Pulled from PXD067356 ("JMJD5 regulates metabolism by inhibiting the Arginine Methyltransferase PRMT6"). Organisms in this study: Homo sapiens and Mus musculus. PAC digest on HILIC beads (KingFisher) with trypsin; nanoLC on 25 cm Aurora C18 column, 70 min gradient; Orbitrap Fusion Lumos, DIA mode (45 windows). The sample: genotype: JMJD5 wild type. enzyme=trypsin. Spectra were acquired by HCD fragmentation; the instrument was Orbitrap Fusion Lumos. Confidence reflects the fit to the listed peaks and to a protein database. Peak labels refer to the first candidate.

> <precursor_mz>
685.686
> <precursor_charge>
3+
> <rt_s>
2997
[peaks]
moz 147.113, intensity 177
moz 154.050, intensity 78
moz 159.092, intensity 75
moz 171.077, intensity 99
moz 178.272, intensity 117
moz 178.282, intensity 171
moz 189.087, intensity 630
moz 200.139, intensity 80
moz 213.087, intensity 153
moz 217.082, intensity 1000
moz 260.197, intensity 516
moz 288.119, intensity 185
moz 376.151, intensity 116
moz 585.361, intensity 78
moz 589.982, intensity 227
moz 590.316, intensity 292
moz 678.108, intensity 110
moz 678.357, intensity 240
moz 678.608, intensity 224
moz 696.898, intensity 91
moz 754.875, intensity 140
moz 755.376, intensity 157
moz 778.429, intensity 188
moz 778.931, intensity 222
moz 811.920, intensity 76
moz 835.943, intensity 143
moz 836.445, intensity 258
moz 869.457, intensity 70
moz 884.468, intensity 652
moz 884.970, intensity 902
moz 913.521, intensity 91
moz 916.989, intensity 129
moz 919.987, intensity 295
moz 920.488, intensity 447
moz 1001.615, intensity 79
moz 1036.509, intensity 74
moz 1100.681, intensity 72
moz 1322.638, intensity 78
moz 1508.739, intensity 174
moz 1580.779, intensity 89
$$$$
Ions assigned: y1 147.113, y2 260.197, y5 585.361, y8 1001.615, y9 1100.681, y11++ 696.898, y12++ 778.429, y13++ 835.943, y14++ 884.468, y14+++ 589.982, y15++ 919.987, b2 217.082, b3 288.119, a2 189.087, internal PD 213.087, internal PDY 376.151, y14+++ iso1 590.316, y12++ iso1 778.931, y13++ iso1 836.445, y14++ iso1 884.970, y15++ iso1 920.488
Top candidate: SEAPDYYEVIRFPIDLK (secure)
Modified residues: none
Elemental formula: C96H143N21O29
Theoretical neutral mass: 2054.0361 Da
Explained intensity: 75%
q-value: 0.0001
Neutral mass: 2054.036 Da
Order taken from the database: S1-E2, Y7-E8, I10-F12, P13-D15